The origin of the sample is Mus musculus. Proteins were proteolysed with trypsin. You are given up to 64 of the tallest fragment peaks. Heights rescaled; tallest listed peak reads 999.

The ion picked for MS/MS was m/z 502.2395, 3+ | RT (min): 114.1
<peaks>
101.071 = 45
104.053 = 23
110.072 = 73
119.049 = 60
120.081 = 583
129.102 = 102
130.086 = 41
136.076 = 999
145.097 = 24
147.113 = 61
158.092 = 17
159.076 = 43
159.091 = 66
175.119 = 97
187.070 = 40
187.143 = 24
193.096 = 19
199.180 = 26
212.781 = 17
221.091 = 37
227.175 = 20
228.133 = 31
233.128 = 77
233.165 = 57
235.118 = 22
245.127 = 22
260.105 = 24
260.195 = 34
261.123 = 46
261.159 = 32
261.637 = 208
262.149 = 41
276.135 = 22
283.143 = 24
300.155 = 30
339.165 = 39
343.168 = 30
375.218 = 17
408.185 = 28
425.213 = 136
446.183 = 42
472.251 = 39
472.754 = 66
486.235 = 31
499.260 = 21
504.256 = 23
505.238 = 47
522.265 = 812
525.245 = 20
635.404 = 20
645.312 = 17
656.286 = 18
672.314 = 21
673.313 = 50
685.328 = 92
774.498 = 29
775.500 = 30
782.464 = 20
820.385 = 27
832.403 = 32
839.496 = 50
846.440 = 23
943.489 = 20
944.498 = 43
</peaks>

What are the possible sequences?
WMQVGAFYPYSR
Estimated confidence: confident, 99%

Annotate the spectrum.
175.12 [y1]; 262.15 [y2]; 425.21 [y3]; 522.27 [y4]; 261.64 [y4++]; 685.33 [y5]; 343.17 [y5++]; 832.40 [y6]; 446.18 [b3]; 673.31 [b6]; 820.39 [b7]; 158.09 [y1-NH3]; 245.13 [y2-NH3]; 408.19 [y3-NH3]; 504.26 [y4-H2O]; 505.24 [y4-NH3]; 656.29 [b6-NH3]; 645.31 [a6]; 228.13 [QV internal]; 233.13 [YP-CO internal]; 260.11 [MQ internal]; 261.12 [YP internal]; 276.14 [GAF internal]; 101.07 [Imm-Q]; 104.05 [Imm-M]; 120.08 [Imm-F]; 136.08 [Imm-Y]; 159.09 [Imm-W]